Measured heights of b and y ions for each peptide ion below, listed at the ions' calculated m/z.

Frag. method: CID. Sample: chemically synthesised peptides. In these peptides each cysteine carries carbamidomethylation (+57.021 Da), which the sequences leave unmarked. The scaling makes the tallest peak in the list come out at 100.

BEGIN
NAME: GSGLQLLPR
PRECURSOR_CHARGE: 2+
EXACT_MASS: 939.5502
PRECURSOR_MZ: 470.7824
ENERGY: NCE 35
175.119 : 10 y_1 / 202.082 : 2 b_3 / 272.172 : 100 y_2 / 313.703 : 7 y_5++ / 315.166 : 17 b_4 / 370.245 : 6 y_6++
385.256 : 53 y_3 / 398.756 : 12 y_7++ / 442.272 : 7 y_8++ / 443.225 : 20 b_5 / 498.340 : 39 y_4 / 556.309 : 24 b_6
626.398 : 47 y_5 / 669.393 : 45 b_7 / 739.482 : 1 y_6 / 766.446 : 3 b_8 / 796.504 : 4 y_7
END

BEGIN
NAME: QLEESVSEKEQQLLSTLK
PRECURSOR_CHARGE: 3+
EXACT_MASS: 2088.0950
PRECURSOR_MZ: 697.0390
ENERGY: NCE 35
224.642 : 7 y_4++ / 242.150 : 5 b_2 / 260.197 : 3 y_2 / 361.245 : 8 y_3 / 371.193 : 5 b_3 / 401.755 : 5 y_7++
448.277 : 38 y_4 / 465.785 : 7 y_8++ / 500.235 : 3 b_4 / 515.756 : 3 b_9++ / 530.306 : 3 y_9++ / 561.361 : 38 y_5
580.278 : 11 b_10++ / 587.267 : 5 b_5 / 594.353 : 36 y_10++ / 644.307 : 10 b_11++ / 658.875 : 16 y_11++ / 674.445 : 38 y_6
686.336 : 18 b_6 / 702.391 : 16 y_12++ / 708.336 : 2 b_12++ / 751.925 : 46 y_13++ / 764.878 : 3 b_13++ / 773.368 : 5 b_7
795.441 : 90 y_14++ / 802.503 : 29 y_7 / 821.420 : 3 b_14++ / 859.962 : 48 y_15++ / 864.936 : 3 b_15++ / 902.410 : 5 b_8
915.460 : 14 b_16++ / 924.483 : 100 y_16++ / 930.562 : 20 y_8 / 972.002 : 6 b_17++ / 981.026 : 7 y_17++ / 1030.505 : 2 b_9
1059.604 : 21 y_9 / 1187.699 : 1 y_10
END

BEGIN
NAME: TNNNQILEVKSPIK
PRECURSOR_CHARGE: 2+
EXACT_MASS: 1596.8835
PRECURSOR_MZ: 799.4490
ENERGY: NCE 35
260.197 : 2 y_2 / 330.141 : 3 b_3 / 357.250 : 29 y_3 / 444.184 : 76 b_4 / 572.242 : 52 b_5 / 577.861 : 6 y_10++
621.328 : 2 b_11++ / 634.882 : 18 y_11++ / 669.854 : 7 b_12++ / 671.445 : 56 y_6 / 685.326 : 26 b_6 / 691.904 : 71 y_12++
726.396 : 3 b_13++ / 748.925 : 17 y_13++ / 913.572 : 100 y_8 / 927.453 : 9 b_8 / 1026.521 : 69 b_9 / 1154.616 : 24 b_10
1241.648 : 21 b_11 / 1268.757 : 33 y_11 / 1338.701 : 3 b_12 / 1382.800 : 8 y_12 / 1451.785 : 15 b_13
END

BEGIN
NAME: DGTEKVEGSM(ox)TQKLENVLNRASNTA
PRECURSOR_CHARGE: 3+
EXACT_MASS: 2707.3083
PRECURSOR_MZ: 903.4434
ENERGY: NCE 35
305.146 : 1 y_3 / 367.183 : 2 y_7++ / 392.178 : 1 y_4 / 403.146 : 3 b_4 / 531.241 : 4 b_5 / 576.248 : 2 b_11++
594.802 : 3 y_11++ / 619.316 : 9 y_6 / 630.309 : 16 b_6 / 640.277 : 2 b_12++ / 651.344 : 1 y_12++ / 704.325 : 3 b_13++
715.392 : 12 y_13++ / 733.359 : 24 y_7 / 759.352 : 18 b_7 / 760.867 : 14 b_14++ / 779.421 : 7 y_14++ / 816.373 : 10 b_8
825.388 : 16 b_15++ / 829.945 : 17 y_15++ / 846.443 : 65 y_8 / 882.409 : 100 b_16++ / 931.944 : 5 b_17++ / 945.511 : 14 y_9
946.978 : 8 y_17++ / 975.489 : 29 y_18++ / 988.486 : 10 b_18++ / 1040.010 : 38 y_19++ / 1045.507 : 3 b_19++ / 1050.441 : 4 b_10
1059.554 : 32 y_10 / 1089.545 : 40 y_20++ / 1123.558 : 11 b_20++ / 1151.489 : 4 b_11 / 1153.592 : 13 y_21++ / 1159.076 : 15 b_21++
1188.597 : 26 y_11 / 1202.592 : 12 b_22++ / 1218.113 : 3 y_22++ / 1259.614 : 10 b_23++ / 1268.637 : 1 y_23++ / 1279.547 : 8 b_12
1301.681 : 18 y_12 / 1407.642 : 1 b_13 / 1429.776 : 2 y_13
END

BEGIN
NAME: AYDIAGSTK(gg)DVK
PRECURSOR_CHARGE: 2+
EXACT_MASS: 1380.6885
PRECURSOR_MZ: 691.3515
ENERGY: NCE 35
235.108 : 4 b_2 / 246.181 : 9 y_2 / 350.135 : 40 b_3 / 361.208 : 6 y_3 / 460.246 : 5 y_8++ / 463.219 : 11 b_4
516.788 : 9 y_9++ / 534.256 : 22 b_5 / 574.301 : 18 y_10++ / 591.277 : 4 b_6 / 603.346 : 10 y_4 / 655.833 : 4 y_11++
678.309 : 5 b_7 / 704.394 : 13 y_5 / 779.357 : 2 b_8 / 791.426 : 18 y_6 / 848.447 : 100 y_7 / 919.484 : 73 y_8
1021.495 : 5 b_9 / 1032.568 : 12 y_9 / 1136.522 : 20 b_10 / 1147.595 : 9 y_10 / 1235.590 : 12 b_11
END

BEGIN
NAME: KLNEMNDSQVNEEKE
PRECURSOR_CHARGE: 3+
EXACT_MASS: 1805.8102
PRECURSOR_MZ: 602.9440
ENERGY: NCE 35
242.186 : 1 b_2 / 276.155 : 12 y_2 / 324.645 : 5 y_5++ / 356.229 : 3 b_3 / 365.681 : 4 b_6++ / 374.180 : 11 y_6++
405.198 : 12 y_3 / 423.195 : 6 b_7++ / 438.209 : 7 y_7++ / 466.711 : 19 b_8++ / 481.725 : 7 y_8++ / 485.272 : 6 b_4
530.740 : 37 b_9++ / 534.241 : 14 y_4 / 539.238 : 4 y_9++ / 580.274 : 67 b_10++ / 616.312 : 8 b_5 / 637.296 : 14 b_11++
648.284 : 71 y_5 / 661.780 : 3 y_11++ / 701.817 : 24 b_12++ / 726.301 : 2 y_12++ / 730.355 : 11 b_6 / 747.352 : 43 y_6
766.338 : 48 b_13++ / 783.323 : 1 y_13++ / 830.386 : 100 b_14++ / 839.865 : 2 y_14++ / 845.382 : 11 b_7 / 875.411 : 13 y_7
932.414 : 8 b_8 / 962.443 : 2 y_8 / 1060.473 : 15 b_9 / 1077.469 : 2 y_9 / 1159.541 : 5 b_10 / 1531.669 : 2 b_13
END

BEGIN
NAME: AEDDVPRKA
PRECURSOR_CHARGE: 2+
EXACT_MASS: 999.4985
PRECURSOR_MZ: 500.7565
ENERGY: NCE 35
201.087 : 27 b_2 / 285.690 : 7 y_5++ / 316.114 : 8 b_3 / 343.203 : 9 y_6++ / 374.251 : 5 y_3 / 392.185 : 5 b_7++
400.717 : 61 y_7++ / 431.141 : 43 b_4 / 456.233 : 44 b_8++ / 465.238 : 31 y_8++ / 471.304 : 100 y_4 / 530.209 : 16 b_5
570.372 : 71 y_5 / 685.399 : 13 y_6 / 783.363 : 6 b_7 / 800.426 : 31 y_7
END

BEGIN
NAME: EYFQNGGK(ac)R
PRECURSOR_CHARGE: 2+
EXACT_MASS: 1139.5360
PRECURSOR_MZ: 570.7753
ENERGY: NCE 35
175.119 : 6 y_1 / 293.113 : 12 b_2 / 345.224 : 5 y_2 / 351.188 : 9 y_6++ / 402.246 : 10 y_3 / 424.722 : 36 y_7++
440.182 : 5 b_3 / 459.267 : 34 y_4 / 506.254 : 3 y_8++ / 682.283 : 3 b_5 / 701.369 : 18 y_6 / 848.437 : 100 y_7
966.432 : 3 b_8
END

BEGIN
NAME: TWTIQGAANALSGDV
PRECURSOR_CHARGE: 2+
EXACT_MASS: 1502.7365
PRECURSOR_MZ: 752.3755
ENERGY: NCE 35
233.113 : 12 y_2 / 288.134 : 11 b_2 / 290.135 : 9 y_3 / 377.167 : 39 y_4 / 389.182 : 12 b_3 / 490.251 : 41 y_5
502.266 : 24 b_4 / 561.288 : 40 y_6 / 630.325 : 67 b_5 / 675.331 : 100 y_7 / 687.346 : 16 b_6 / 758.383 : 17 b_7
817.405 : 6 y_9 / 829.420 : 76 b_8 / 874.427 : 82 y_10 / 943.463 : 36 b_9 / 1002.485 : 76 y_11 / 1014.500 : 52 b_10
1115.569 : 12 y_12 / 1127.584 : 96 b_11 / 1214.616 : 23 b_12 / 1216.617 : 3 y_13 / 1271.638 : 7 b_13 / 1386.665 : 6 b_14
END

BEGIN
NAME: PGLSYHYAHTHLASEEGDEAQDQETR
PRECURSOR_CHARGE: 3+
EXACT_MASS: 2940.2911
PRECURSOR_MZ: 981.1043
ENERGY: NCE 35
276.167 : 3 y_2 / 355.198 : 4 b_4 / 388.680 : 8 y_6++ / 405.209 : 6 y_3 / 424.199 : 1 y_7++ / 488.720 : 1 y_8++
513.743 : 1 b_9++ / 518.261 : 5 b_5 / 533.268 : 42 y_4 / 564.267 : 3 b_10++ / 574.744 : 3 y_10++ / 632.797 : 21 b_11++
639.266 : 18 y_11++ / 648.295 : 23 y_5 / 655.320 : 22 b_6 / 689.339 : 52 b_12++ / 703.787 : 3 y_12++ / 724.857 : 74 b_13++
747.303 : 3 y_13++ / 768.373 : 22 b_14++ / 776.353 : 29 y_6 / 782.822 : 4 y_14++ / 818.383 : 22 b_7 / 832.894 : 52 b_15++
839.364 : 10 y_15++ / 847.390 : 48 y_7 / 889.420 : 22 b_8 / 897.416 : 100 b_16++ / 907.893 : 29 y_16++ / 925.926 : 30 b_17++
958.417 : 62 y_17++ / 983.440 : 4 b_18++ / 1026.479 : 42 b_9 / 1047.961 : 48 b_19++ / 1062.465 : 31 y_19++ / 1083.480 : 44 b_20++
1091.460 : 23 y_9 / 1127.527 : 19 b_10 / 1143.997 : 19 y_20++ / 1147.509 : 32 b_21++ / 1148.481 : 100 y_10 / 1205.023 : 69 b_22++
1212.526 : 48 y_21++ / 1264.586 : 12 b_11 / 1269.052 : 9 b_23++ / 1277.524 : 52 y_11 / 1294.058 : 17 y_22++ / 1333.573 : 42 b_24++
1337.574 : 22 y_23++ / 1377.670 : 23 b_12 / 1384.097 : 5 b_25++ / 1394.116 : 1 y_24++ / 1406.567 : 16 y_12 / 1422.626 : 3 y_25++
1448.707 : 8 b_13 / 1493.599 : 55 y_13 / 1564.636 : 44 y_14 / 1677.720 : 14 y_15 / 1814.779 : 4 y_16
END

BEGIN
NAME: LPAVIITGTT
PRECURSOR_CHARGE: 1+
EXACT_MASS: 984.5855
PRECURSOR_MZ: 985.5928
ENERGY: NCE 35
381.250 : 31 b_4 / 492.266 : 3 y_5 / 494.334 : 80 b_5 / 605.350 : 8 y_6 / 607.418 : 82 b_6 / 704.419 : 5 y_7
708.465 : 46 b_7 / 765.487 : 55 b_8 / 866.535 : 100 b_9 / 872.509 : 5 y_9
END

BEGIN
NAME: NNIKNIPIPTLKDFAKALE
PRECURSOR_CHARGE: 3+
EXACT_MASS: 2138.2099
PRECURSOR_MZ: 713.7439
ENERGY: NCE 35
229.093 : 11 b_2 / 261.145 : 8 y_2 / 332.182 : 4 y_3 / 339.695 : 3 y_6++ / 342.177 : 24 b_3 / 349.203 : 2 b_6++
397.730 : 21 b_7++ / 454.272 : 7 b_8++ / 460.277 : 7 y_4 / 461.256 : 9 y_8++ / 470.272 : 5 b_4 / 502.798 : 2 b_9++
517.798 : 5 y_9++ / 531.314 : 14 y_5 / 553.322 : 6 b_10++ / 568.322 : 6 y_10++ / 584.315 : 10 b_5 / 609.864 : 8 b_11++
616.848 : 100 y_11++ / 673.911 : 38 b_12++ / 678.382 : 29 y_6 / 697.399 : 54 b_6 / 721.916 : 25 y_13++ / 731.425 : 7 b_13++
778.458 : 17 y_14++ / 793.409 : 41 y_7 / 794.452 : 25 b_7 / 804.959 : 7 b_14++ / 835.480 : 55 y_15++ / 840.478 : 20 b_15++
899.527 : 89 y_16++ / 904.525 : 51 b_16++ / 907.536 : 91 b_8 / 921.504 : 29 y_8 / 940.044 : 38 b_17++ / 956.069 : 24 y_17++
996.586 : 22 b_18++ / 1004.589 : 3 b_9 / 1013.091 : 6 y_18++ / 1034.588 : 7 y_9 / 1105.636 : 5 b_10 / 1135.636 : 6 y_10
1218.720 : 7 b_11 / 1232.688 : 35 y_11 / 1442.825 : 5 y_13
END

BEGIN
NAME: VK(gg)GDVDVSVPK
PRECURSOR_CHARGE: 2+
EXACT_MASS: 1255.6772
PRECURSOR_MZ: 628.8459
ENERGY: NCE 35
244.166 : 29 y_2 / 342.214 : 14 b_2 / 343.234 : 4 y_3 / 399.235 : 2 b_3 / 430.266 : 7 y_4 / 457.733 : 1 b_8++
514.262 : 5 b_4 / 529.334 : 18 y_5 / 555.793 : 2 b_10++ / 579.312 : 34 y_10++ / 613.330 : 4 b_5 / 644.361 : 6 y_6
728.357 : 13 b_6 / 743.430 : 8 y_7 / 827.426 : 7 b_7 / 858.457 : 6 y_8 / 914.458 : 7 b_8 / 915.478 : 100 y_9
1013.526 : 43 b_9
END

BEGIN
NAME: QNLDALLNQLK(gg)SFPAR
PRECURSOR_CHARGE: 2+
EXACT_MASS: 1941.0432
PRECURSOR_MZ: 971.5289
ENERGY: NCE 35
343.209 : 55 y_3 / 356.193 : 4 b_3 / 471.220 : 3 b_4 / 490.277 : 37 y_4 / 542.257 : 2 b_5 / 577.309 : 96 y_5
587.820 : 1 y_9++ / 644.362 : 2 y_10++ / 655.341 : 5 b_6 / 700.904 : 8 y_11++ / 736.423 : 23 y_12++ / 768.425 : 8 b_7
793.936 : 7 y_13++ / 819.447 : 57 y_6 / 848.954 : 2 b_14++ / 850.478 : 9 y_14++ / 882.468 : 5 b_8 / 884.473 : 2 b_15++
907.500 : 5 y_15++ / 932.531 : 35 y_7 / 1010.527 : 4 b_9 / 1060.590 : 30 y_8 / 1123.611 : 7 b_10 / 1174.633 : 100 y_9
1287.717 : 67 y_10 / 1365.749 : 21 b_11 / 1400.801 : 24 y_11 / 1452.781 : 6 b_12 / 1471.838 : 16 y_12 / 1586.865 : 7 y_13
1599.849 : 18 b_13 / 1699.949 : 2 y_14 / 1767.939 : 2 b_15
END